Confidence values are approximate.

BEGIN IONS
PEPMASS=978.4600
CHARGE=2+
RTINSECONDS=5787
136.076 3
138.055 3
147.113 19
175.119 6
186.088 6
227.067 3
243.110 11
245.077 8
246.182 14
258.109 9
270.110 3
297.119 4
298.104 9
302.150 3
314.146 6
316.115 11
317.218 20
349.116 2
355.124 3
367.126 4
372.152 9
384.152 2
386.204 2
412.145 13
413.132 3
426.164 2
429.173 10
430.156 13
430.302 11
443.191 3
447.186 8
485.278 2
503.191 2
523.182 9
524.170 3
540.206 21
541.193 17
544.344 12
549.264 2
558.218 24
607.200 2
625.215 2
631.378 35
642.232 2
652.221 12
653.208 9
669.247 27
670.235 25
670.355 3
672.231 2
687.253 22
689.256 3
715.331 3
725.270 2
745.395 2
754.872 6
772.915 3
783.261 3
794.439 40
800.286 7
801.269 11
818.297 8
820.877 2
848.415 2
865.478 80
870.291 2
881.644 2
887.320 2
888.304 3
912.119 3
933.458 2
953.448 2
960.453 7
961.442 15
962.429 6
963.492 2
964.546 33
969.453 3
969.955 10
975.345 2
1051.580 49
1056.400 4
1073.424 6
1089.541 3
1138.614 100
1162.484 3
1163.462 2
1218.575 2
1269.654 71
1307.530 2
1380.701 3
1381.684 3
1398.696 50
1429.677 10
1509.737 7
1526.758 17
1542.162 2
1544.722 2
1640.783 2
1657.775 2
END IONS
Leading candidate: EDANQEMSSVAYSNLAVK
Assignment confidence: 99%
Precursor mass error: +5.7 ppm
Backbone bonds with an ion: 16 of 17
Neutral mass: 1954.905 Da
Peak identities:
136.076 imm(Y)
147.113 y1+
186.088 int AN
227.067 b2-H2O+
243.110 int NQ
245.077 b2+
246.182 y2+
258.109 int QE
298.104 b3-H2O+
314.146 int ANQ
316.115 b3+
317.218 y3+
372.152 int NQE
386.204 int SNLA
412.145 b4-H2O+
413.132 b4-NH3+
429.173 int DANQ
430.156 b4+
430.302 y4+
443.191 int ANQE
503.191 int NQEM
540.206 b5-H2O+
541.193 b5-NH3+
544.344 y5+
558.218 b5+
631.378 y6+
669.247 b6-H2O+
670.235 b6-NH3+
687.253 b6+
754.872 y14-H2O++
794.439 y7+
800.286 b7-H2O+
801.269 b7-NH3+
818.297 b7+
865.478 y8+
887.320 b8-H2O+
888.304 b8-NH3+
964.546 y9+
969.453 p-H2O++
969.955 p-NH3++
975.345 b9-NH3+
1051.580 y10+
1073.424 b10-H2O+
1138.614 y11+
1162.484 b11+
1269.654 y12+
1307.530 b12-H2O+
1380.701 y13-H2O+
1381.684 y13-NH3+
1398.696 y13+
1509.737 y14-NH3+
1526.758 y14+
1640.783 y15+

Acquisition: Species: Homo sapiens. Sample conditions: material: glioblastoma cell line cells. Precursor fragmentation: HCD.